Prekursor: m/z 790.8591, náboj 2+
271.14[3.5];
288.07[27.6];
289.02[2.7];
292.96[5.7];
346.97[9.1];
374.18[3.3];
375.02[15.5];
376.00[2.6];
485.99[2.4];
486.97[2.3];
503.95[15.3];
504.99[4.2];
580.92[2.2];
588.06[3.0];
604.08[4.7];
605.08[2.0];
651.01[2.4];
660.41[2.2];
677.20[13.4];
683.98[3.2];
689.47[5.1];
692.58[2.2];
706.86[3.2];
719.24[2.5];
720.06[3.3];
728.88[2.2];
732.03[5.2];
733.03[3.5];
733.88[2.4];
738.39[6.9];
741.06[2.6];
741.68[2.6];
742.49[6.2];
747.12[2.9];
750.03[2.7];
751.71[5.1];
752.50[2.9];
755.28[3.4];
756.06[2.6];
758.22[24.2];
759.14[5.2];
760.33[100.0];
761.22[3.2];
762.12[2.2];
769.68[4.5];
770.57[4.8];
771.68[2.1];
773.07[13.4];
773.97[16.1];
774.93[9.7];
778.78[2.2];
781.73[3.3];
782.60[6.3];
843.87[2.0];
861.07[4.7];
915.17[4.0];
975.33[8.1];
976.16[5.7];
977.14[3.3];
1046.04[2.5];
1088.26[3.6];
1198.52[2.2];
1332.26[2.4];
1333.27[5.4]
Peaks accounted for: 374.18 -> y3, 485.99 -> y4-NH3, 588.06 -> b5-H2O, 604.08 -> y5, 605.08 -> y5 iso1, 720.06 -> b6, 732.03 -> y6, 861.07 -> y7, 975.33 -> y8, 976.16 -> y8 iso1, 1088.26 -> y9, 1332.26 -> y11
Rank 1: TM[Oxidation]DEINEQTENLK
Confidence: 90%
Alternative assignments: none in contention
Modified residues: oxidation on M2 | Error: +0.1 ppm | Cleavages seen: 7 of 12 | Precursor neutral mass: 1579.704 Da

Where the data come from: Protease: trypsin. Fragmentation was carried out by CID. Fragment tolerance: 0.5 m/z.